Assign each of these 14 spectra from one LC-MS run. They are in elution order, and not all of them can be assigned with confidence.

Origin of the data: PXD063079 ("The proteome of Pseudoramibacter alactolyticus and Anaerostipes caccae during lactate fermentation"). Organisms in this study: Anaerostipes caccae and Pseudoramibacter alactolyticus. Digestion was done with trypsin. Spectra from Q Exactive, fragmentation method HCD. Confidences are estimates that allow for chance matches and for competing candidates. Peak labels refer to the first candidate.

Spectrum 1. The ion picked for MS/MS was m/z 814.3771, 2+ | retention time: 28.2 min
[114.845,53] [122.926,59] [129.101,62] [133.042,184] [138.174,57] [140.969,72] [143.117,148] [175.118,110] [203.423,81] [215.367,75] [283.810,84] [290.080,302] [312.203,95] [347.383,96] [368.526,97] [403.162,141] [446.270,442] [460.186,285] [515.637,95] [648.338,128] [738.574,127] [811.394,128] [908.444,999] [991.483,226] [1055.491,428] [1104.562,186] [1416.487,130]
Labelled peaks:
175.12,y1 +R
446.27,y4 +GLT
648.34,y6 +SN(deam)
811.39,y7 +Y
908.44,y8 +P
1055.49,y9 +M(ox)
460.19,b4
991.48,y9-CH4SO
1104.56,y10-CH4SO
143.12,a2
290.08,internal C(cam)E
403.16,internal C(cam)EI
133.04,imm. C(cam)
Leading candidate: AVC(cam)EIM(ox)PYSN(deam)GLTR (confidence 98%)
Mods: carbamidomethylation on C3, oxidation on M6 and deamidation on N10; Matched intensity: 76%; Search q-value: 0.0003; Source protein: Pyridine nucleotide-disulfide oxidoreductase (HMP0721_2297, E6MJW2); Observed mass: 1626.740 Da

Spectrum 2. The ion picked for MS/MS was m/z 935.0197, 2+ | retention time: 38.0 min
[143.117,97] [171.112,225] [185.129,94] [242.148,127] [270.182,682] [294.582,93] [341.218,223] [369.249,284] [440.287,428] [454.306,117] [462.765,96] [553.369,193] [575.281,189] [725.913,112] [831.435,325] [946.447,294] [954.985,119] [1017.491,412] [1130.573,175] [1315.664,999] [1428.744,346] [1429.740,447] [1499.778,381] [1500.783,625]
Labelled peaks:
575.28,y5
831.44,y7 +QK
946.45,y8 +D
1017.49,y9 +A
1130.57,y10 +I
1315.66,y12 +GQ
1428.74,y13 +L
1499.78,y14 +A
171.11,b2 +GL
270.18,b3 +V
369.25,b4 +V
440.29,b5 +A
553.37,b6 +L
143.12,a2
185.13,internal AL
242.15,internal QI
341.22,internal VALG
1429.74,y13+i
1500.78,y14+i
Leading candidate: GLVVALGQIADQKREEAA via the M+1 peak (confidence 99%)
Mods: none; Matched intensity: 92%; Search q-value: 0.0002; Source protein: Large ribosomal subunit protein uL10 (rplJ, E6MHS9); Observed mass: 1868.025 Da (M+1 peak)

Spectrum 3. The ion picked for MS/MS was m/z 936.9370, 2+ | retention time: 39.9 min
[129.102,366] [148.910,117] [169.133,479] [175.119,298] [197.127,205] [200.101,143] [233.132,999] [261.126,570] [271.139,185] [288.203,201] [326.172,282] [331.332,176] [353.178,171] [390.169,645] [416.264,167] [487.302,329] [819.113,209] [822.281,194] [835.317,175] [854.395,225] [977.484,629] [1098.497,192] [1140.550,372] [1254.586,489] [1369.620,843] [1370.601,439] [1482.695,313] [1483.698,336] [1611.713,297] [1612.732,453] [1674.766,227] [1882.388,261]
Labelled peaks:
175.12,y1 +R
288.20,y2 +I
416.26,y3 +Q
487.30,y4 +A
977.48,y8
1140.55,y9 +Y
1254.59,y10 +N
1369.62,y11 +D
1482.70,y12 +L
1611.71,y13 +E
261.13,b2 +M(ox)I
390.17,b3 +E
854.40,y14-NH3²⁺
197.13,b2-CH4SO
326.17,b3-CH4SO
233.13,a2
200.10,internal AQ
1483.70,y12+i
Leading candidate: M(ox)IELDNYNDNFAQIR via the M+1 peak (confidence 99%)
Mods: oxidation on M1; Matched intensity: 67%; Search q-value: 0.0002; Source protein: Cell division protein FtsZ (ftsZ, E6MGC4); Observed mass: 1871.859 Da (M+1 peak)

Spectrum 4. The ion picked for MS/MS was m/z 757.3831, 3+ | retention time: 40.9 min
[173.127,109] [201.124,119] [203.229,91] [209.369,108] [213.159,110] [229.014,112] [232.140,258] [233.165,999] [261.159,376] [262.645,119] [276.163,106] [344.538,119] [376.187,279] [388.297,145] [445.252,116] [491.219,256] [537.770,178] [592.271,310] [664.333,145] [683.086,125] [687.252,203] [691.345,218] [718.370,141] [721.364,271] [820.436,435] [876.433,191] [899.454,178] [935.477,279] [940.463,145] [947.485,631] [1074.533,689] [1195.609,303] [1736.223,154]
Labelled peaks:
388.30,y3 +IKK
876.43,y7
1074.53,y9 +PT
537.77,y9²⁺
947.49,y16²⁺
261.16,b2 +FL
376.19,b3 +D
820.44,b7
1195.61,b10 +EFV
233.17,a2
687.25,internal PTDEED
721.36,internal PPLHEF
Leading candidate: FLDPPLHEFVPTDEEDIKK via the M+1 peak (confidence 90%)
Mods: none; Matched intensity: 59%; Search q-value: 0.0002; Source protein: Pyruvate, phosphate dikinase (ppdK, E6MEY3); Observed mass: 2269.127 Da (M+1 peak)

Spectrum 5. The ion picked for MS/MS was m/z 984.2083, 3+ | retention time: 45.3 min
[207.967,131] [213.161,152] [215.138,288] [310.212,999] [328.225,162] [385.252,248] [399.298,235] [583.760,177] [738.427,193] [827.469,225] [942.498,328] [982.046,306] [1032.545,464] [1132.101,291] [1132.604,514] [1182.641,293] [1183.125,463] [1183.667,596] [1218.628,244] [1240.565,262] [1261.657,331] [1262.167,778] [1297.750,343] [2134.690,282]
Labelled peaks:
385.25,y3 +PIR
827.47,y7
942.50,y8 +D
1183.67,y10 +LK
1132.10,y21²⁺
1261.66,y24²⁺ +SAT
215.14,b2 +LT
328.23,b3 +L
310.21,b3-H2O
1132.60,y21²⁺+i
1262.17,y24²⁺+i
Leading candidate: LTLVSATSITEGGAHDVILKDTNVQPIR via the M+2 peak (confidence 90%)
Mods: none; Matched intensity: 57%; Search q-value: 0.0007; Source protein: Inosine 5-monophosphate dehydrogenase (HMP0721_0243, E6ME10); Observed mass: 2949.603 Da (M+2 peak)

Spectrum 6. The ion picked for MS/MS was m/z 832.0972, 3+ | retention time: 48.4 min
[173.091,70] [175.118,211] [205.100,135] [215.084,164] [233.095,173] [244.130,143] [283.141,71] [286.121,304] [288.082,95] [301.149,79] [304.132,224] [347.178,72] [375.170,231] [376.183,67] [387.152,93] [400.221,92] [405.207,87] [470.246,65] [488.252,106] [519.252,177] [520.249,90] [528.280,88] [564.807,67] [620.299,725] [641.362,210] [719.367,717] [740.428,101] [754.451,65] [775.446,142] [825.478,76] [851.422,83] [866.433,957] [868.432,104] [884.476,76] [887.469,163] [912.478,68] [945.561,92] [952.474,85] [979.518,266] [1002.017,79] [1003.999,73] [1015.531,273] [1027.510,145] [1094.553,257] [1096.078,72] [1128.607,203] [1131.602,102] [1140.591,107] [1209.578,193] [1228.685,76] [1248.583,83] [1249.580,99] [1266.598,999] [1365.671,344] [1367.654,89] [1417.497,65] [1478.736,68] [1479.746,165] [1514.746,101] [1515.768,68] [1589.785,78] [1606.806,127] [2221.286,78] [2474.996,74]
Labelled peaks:
175.12,y1 +R
405.21,y3 +TE
519.25,y4 +N
620.30,y5 +T
719.37,y6 +V
866.43,y7 +F
979.52,y8 +L
1094.55,y9 +D
1209.58,y10 +D
1266.60,y11 +G
1365.67,y12 +V
1478.74,y13 +L
1606.81,y14 +Q
233.10,b2 +MT
304.13,b3 +A
375.17,b4 +A
488.25,b5 +L
887.47,b9
1015.53,b10 +Q
1128.61,b11 +L
564.81,b11²⁺
1514.75,b15
1248.58,y11-H2O
1249.58,y11-NH3
1589.79,y14-NH3
215.08,b2-H2O
286.12,b3-H2O
470.25,b5-H2O
205.10,a2
173.09,internal TA
244.13,internal DK
288.08,internal GDD
301.15,internal GDK
387.15,internal VGDD
400.22,internal GDKV
1479.75,y13+i
Leading candidate: MTAALGDKVQLVGDDLFVTNTER via the M+1 peak (confidence 99%)
Mods: none; Matched intensity: 77%; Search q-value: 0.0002; Source protein: Enolase (eno, E6MHG6); Observed mass: 2493.270 Da (M+1 peak)

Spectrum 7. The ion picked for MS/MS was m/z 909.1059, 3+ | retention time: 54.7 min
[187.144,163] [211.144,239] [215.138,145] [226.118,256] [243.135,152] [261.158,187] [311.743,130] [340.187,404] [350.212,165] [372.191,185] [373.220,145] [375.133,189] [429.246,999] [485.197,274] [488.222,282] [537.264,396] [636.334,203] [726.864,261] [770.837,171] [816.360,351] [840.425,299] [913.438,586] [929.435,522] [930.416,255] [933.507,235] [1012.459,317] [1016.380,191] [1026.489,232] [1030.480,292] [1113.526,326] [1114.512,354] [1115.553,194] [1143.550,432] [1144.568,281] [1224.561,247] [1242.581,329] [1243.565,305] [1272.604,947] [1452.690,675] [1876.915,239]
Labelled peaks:
261.16,y2 +NK
537.26,y4 +FE
636.33,y5 +V
840.43,y7 +GF
1026.49,y9 +GE
1113.53,y10 +S
1242.58,y11 +E
1452.69,y13 +PL
726.86,y13²⁺
816.36,b7
929.44,b8 +I
1030.48,b9 +T
1143.55,b10 +L
1272.60,b11 +E
372.19,y3-H2O
1224.56,y11-H2O
1012.46,b9-H2O
187.14,internal IT-CO
211.14,internal PL
215.14,internal IT
243.14,internal LE
340.19,internal LEP
Leading candidate: GQYGHC(cam)LITLEPLESGEGFVFENK via the M+1 peak (confidence 99%)
Mods: carbamidomethylation on C6; Matched intensity: 58%; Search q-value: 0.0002; Source protein: Elongation factor G (fusA, E6MHN5); Observed mass: 2724.296 Da (M+1 peak)

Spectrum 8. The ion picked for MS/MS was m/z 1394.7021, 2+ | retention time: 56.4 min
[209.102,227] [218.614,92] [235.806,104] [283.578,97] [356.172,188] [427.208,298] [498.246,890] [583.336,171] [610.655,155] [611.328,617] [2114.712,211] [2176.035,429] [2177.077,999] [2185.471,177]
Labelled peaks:
2176.04,y21
209.10,b2 +AH
356.17,b3 +F
427.21,b4 +A
498.25,b5 +A
611.33,b6 +I
583.34,a6
Leading candidate: AHFAAIPSTSGTATEVTAFSIITDYSK via the M+2 peak (confidence 60%)
Observed mass: 2787.390 Da (M+2 peak)

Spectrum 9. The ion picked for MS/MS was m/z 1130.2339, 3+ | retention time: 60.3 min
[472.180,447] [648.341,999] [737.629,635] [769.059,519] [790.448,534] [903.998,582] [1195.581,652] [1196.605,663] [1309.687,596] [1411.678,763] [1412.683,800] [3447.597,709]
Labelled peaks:
648.34,y5
1195.58,y10
1411.68,y12 +TD
1412.68,y12+i
Leading candidate: M(ox)KVGVIGAGTMGAGIAQAFAQTDGYEVVLC(cam)DIK via the M+2 peak (confidence 30%); or MKVGVIGAGTM(ox)GAGIAQAFAQTDGYEVVLC(cam)DIK via the M+2 peak (confidence 30%)
These differ only in where the modification sits.
Observed mass: 3387.680 Da (M+2 peak)

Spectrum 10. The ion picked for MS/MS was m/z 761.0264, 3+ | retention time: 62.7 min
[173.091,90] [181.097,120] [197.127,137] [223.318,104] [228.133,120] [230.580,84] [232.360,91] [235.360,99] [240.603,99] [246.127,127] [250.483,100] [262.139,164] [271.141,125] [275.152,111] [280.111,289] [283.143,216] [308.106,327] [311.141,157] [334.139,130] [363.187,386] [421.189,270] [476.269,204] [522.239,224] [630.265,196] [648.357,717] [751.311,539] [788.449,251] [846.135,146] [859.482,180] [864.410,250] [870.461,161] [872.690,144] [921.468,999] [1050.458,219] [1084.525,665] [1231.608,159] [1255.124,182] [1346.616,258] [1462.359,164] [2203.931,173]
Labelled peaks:
262.14,y2 +DK
363.19,y3 +T
476.27,y4 +L
648.36,y6 +TA
921.47,y8 +C(cam)I
1084.53,y9 +Y
1231.61,y10 +F
1346.62,y11 +D
308.11,b2 +C(cam)F
421.19,b3 +I
522.24,b4 +T
751.31,b7 +N(deam)GG
1050.46,b10 +IAD
173.09,y3-H2O²⁺
280.11,a2
228.13,internal GGI
283.14,internal FY-CO
311.14,internal FY
334.14,internal ADF
Leading candidate: C(cam)FITN(deam)GGIADFYC(cam)ITALTDK (confidence 90%)
Mods: carbamidomethylation on C1, deamidation on N5 and carbamidomethylation on C13; Matched intensity: 67%; Source protein: Acyl-CoA dehydrogenase, C-terminal domain protein (HMP0721_1528, E6MHP3); Observed mass: 2280.057 Da

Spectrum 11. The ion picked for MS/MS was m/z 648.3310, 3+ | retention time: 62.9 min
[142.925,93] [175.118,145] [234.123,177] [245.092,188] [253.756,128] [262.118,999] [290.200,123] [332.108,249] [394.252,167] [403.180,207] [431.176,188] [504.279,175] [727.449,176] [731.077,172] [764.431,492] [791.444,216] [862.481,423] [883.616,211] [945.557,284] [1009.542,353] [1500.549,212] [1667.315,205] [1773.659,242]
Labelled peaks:
175.12,y1 +R
791.44,y6
862.48,y7 +A
1009.54,y8 +F
262.12,b2 +FN
727.45,y6-CH4SO
245.09,b2-NH3
234.12,a2
332.11,internal TDD
431.18,internal TDDV
Leading candidate: FNITDDVQFALDM(ox)LKR via the M+1 peak (confidence 90%)
Mods: oxidation on M13; Matched intensity: 53%; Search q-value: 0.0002; Source protein: alanine transaminase (HMP0721_0056, E6MDH4); Observed mass: 1941.971 Da (M+1 peak)

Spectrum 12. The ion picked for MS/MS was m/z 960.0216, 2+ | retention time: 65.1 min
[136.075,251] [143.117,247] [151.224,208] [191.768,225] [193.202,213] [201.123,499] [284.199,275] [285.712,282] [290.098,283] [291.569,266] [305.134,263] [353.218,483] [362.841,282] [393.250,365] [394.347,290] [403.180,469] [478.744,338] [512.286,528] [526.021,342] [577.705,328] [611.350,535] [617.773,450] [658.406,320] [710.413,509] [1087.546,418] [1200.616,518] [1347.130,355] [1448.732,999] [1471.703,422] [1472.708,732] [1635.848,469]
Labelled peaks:
512.29,y4
611.35,y5 +V
710.41,y6 +V
1200.62,y10
1448.73,y12 +TF
284.20,b3 +GII
353.22,b4-H2O
143.12,a2
Leading candidate: GIISVTFDDLFVVHDIK via the M+1 peak (confidence 90%)
Mods: none; Matched intensity: 34%; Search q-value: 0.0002; Source protein: Putative septation protein SpoVG (spoVG, E6MGN1); Observed mass: 1918.029 Da (M+1 peak)

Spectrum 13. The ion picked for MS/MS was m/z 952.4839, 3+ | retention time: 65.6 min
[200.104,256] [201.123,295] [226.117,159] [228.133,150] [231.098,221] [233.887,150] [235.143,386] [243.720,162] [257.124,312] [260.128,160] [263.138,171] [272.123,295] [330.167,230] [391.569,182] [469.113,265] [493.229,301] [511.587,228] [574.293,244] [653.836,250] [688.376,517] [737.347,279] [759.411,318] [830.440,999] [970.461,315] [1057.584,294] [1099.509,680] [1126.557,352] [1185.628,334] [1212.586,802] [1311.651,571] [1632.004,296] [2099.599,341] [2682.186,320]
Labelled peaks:
688.38,y7
759.41,y8 +A
830.44,y9 +A
1057.58,y11 +QV
1185.63,y12 +Q
272.12,internal AEA
Leading candidate: VSDKAEAQADADVQAAVQQVAAALGNTGR via the M+1 peak (confidence 60%)
Observed mass: 2854.430 Da (M+1 peak)

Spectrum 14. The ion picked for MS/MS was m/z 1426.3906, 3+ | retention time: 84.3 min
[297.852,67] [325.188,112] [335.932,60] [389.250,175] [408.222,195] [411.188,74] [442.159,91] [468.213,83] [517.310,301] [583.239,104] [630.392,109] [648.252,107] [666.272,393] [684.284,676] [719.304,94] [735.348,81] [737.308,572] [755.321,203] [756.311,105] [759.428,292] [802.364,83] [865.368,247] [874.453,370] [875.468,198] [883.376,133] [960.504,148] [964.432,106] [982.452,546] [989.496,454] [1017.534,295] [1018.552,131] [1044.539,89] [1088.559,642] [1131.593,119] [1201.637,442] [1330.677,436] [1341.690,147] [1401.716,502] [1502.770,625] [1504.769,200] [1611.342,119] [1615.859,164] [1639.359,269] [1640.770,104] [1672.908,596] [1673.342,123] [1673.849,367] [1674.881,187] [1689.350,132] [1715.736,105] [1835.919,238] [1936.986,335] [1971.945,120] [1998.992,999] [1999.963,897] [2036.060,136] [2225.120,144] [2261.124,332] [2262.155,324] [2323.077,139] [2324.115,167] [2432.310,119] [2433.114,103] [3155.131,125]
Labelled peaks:
389.25,y3 +ITR
517.31,y4 +Q
630.39,y5 +I
759.43,y6 +E
874.45,y7 +D
989.50,y8 +D
1088.56,y9 +V
1201.64,y10 +I
1330.68,y11 +E
1401.72,y12 +A
1502.77,y13 +T
1615.86,y14 +L
1672.91,y15 +G
1835.92,y16 +Y
1936.99,y17 +T
2036.06,y18 +V
2262.16,y20 +PQ(deam)
1131.59,y20²⁺
1341.69,y24²⁺
1611.34,y29²⁺
1689.35,y31²⁺ +VG
411.19,b4-NH3
468.21,b5-NH3
583.24,b6-NH3
684.28,b7-NH3
755.32,b8-NH3
883.38,b9-NH3
982.45,b10-NH3
1998.99,b20-NH3
2324.12,b23-NH3
Leading candidate: QAIDGDTAQVGPELAEHLGLPQ(deam)VTYGLTAEIVDDEIQITR (confidence 55%); or QAIDGDTAQ(deam)VGPELAEHLGLPQVTYGLTAEIVDDEIQITR (confidence 20%); or QAIDGDTAQVGPELAEHLGLPQVTYGLTAEIVDDEIQITR via the M+1 peak (confidence 10%)
Source protein: Electron transfer flavoprotein small subunit (etfB, E6MI06); Observed mass: 4276.150 Da